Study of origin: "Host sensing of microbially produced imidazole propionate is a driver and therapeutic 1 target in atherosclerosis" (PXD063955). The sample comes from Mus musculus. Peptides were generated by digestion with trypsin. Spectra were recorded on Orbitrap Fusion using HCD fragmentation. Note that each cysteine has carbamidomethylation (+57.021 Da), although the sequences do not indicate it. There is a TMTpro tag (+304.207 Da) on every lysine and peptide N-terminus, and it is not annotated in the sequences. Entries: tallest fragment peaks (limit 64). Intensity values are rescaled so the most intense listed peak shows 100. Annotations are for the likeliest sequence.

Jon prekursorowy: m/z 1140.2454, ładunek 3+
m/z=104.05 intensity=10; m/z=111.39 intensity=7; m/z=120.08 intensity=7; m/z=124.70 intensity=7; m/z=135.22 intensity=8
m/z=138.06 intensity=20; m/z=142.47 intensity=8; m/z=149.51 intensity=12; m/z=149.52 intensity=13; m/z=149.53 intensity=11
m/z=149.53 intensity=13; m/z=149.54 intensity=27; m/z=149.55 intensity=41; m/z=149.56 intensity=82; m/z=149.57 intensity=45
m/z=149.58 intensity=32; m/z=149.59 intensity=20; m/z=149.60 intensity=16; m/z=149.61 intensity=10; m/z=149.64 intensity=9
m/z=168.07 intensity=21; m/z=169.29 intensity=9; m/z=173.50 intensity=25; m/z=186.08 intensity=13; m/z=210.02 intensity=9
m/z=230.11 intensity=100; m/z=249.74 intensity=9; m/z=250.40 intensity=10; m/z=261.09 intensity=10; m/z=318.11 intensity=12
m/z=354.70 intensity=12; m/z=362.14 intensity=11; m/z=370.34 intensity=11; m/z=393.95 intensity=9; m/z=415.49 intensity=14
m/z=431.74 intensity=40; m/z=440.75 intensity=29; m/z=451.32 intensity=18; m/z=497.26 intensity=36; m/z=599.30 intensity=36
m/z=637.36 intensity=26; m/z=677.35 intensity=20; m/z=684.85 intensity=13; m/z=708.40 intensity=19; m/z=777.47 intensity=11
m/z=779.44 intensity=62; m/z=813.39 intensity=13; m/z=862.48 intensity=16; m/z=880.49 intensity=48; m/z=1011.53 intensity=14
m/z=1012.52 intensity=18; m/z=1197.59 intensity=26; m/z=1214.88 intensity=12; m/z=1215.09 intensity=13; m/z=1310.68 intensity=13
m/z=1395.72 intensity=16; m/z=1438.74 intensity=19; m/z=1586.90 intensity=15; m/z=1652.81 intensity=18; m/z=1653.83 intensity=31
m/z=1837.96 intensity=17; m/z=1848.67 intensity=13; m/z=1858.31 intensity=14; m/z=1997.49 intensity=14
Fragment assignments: y2+ at 230.11; y16+ at 1652.81; b3+ at 637.36; b4+ at 708.40; b5+ at 779.44; b6+ at 880.49; b7+ at 1011.53; b9+ at 1197.59; b10+ at 1310.68; b12+ at 1438.74; b6-H2O+ at 862.48; int(MEG) at 318.11; int(TME) at 362.14; immonium M at 104.05; immonium F at 120.08
Proposed sequence: FGQAATMEGIGAIGGTPPAFNRPAPGAEFAPN, highly likely, 90%
Modified residues: only the fixed ones
Molecular formula: C147[13C]7H233N39[15N]2O45S
Theoretical neutral mass: 3417.7100 Da
Mass error: +1.3 ppm
Share of listed intensity explained: 31%
Backbone bonds with an ion: 10 of 31
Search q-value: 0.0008
Protein's organism: Mus musculus
Measured neutral mass: 3417.714 Da
Order taken from the database: F1-Q3, E8-G9, G11-A12, I13-T16, P17-A30, P31-N32